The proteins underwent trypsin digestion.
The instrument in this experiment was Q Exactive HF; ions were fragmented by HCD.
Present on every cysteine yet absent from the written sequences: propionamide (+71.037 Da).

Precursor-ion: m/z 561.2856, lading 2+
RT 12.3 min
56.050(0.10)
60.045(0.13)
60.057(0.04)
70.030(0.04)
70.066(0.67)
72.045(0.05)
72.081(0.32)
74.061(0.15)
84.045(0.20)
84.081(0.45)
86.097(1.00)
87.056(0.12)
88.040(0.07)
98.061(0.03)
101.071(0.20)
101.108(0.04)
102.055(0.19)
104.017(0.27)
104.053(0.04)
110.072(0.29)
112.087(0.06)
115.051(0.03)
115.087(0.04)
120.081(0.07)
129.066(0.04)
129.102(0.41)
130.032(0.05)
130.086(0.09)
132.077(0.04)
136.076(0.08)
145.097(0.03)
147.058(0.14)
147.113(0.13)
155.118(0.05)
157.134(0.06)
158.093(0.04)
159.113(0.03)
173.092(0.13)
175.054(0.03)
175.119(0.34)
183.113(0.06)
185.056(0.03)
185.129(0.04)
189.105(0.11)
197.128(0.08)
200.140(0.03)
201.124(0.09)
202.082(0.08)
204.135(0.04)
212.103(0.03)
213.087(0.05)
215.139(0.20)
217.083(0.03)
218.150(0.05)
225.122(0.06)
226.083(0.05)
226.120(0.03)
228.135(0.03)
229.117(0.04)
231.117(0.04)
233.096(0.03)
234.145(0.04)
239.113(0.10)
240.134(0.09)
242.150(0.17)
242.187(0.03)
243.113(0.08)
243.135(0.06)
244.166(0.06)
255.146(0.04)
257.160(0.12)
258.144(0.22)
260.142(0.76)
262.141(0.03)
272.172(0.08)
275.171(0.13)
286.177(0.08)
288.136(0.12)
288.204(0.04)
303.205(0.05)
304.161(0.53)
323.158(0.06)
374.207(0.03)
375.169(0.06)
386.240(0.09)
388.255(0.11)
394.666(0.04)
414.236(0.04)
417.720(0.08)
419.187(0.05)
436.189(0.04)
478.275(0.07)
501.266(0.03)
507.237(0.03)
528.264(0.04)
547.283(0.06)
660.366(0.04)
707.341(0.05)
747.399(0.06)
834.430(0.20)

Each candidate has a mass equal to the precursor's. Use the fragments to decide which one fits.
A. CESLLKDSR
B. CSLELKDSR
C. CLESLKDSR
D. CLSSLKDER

D

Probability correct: 99%
Matched peaks:
y1 175.119
y2 304.161
y3 419.187
y4 547.283
y5 660.366
y6 747.399
y6^2 374.207
y7 834.430
y7^2 417.720
b2 288.136
b3 375.169
y1-NH3 158.093
a1 147.058
a2 260.142
imm S 60.045
imm E-H2O 84.045
imm K-NH3 84.081
imm L/I 86.097
imm D 88.040
imm K 101.108
imm E 102.055
imm R-NH3 112.087